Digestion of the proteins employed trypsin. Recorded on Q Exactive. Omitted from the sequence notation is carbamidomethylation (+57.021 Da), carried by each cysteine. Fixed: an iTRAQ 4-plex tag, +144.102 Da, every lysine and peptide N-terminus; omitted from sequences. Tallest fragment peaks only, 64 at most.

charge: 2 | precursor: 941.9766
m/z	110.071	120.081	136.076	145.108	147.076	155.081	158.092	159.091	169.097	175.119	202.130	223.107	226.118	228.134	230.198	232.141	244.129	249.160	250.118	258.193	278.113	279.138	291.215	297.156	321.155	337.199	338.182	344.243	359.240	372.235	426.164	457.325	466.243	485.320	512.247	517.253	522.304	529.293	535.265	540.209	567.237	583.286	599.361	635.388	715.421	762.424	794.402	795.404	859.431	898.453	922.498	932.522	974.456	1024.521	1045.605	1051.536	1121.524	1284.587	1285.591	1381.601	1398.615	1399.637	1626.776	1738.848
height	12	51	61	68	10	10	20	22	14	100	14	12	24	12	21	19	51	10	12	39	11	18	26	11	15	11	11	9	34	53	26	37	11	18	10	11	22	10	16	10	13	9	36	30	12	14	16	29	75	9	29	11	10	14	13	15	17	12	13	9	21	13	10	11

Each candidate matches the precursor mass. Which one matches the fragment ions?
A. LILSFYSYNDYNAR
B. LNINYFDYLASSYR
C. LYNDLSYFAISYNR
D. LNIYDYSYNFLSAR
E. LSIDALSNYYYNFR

B = LNINYFDYLASSYR.

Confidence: very high
Marked peaks: 175.119 is y1 +R, 338.182 is y2 +Y, 512.247 is y4 +SS, 583.286 is y5 +A, 859.431 is y7 +YL, 974.456 is y8 +D, 1121.524 is y9 +F, 1284.587 is y10 +Y, 1398.615 is y11 +N, 258.193 is b1 +L, 372.235 is b2 +N, 485.320 is b3 +I, 599.361 is b4 +N, 762.424 is b5 +Y, 1024.521 is b7 +FD, 158.092 is y1-NH3, 321.155 is y2-NH3, 1381.601 is y11-NH3, 230.198 is a1, 344.243 is a2, 457.325 is a3, 228.134 is internal-NI, 250.118 is internal-NY-CO, 278.113 is internal-NY, 426.164 is internal-YFD, 540.209 is internal-NYFD, 120.081 is immonium F, 136.076 is immonium Y, 145.108 is cleaved tag, 1285.591 is y10 M+1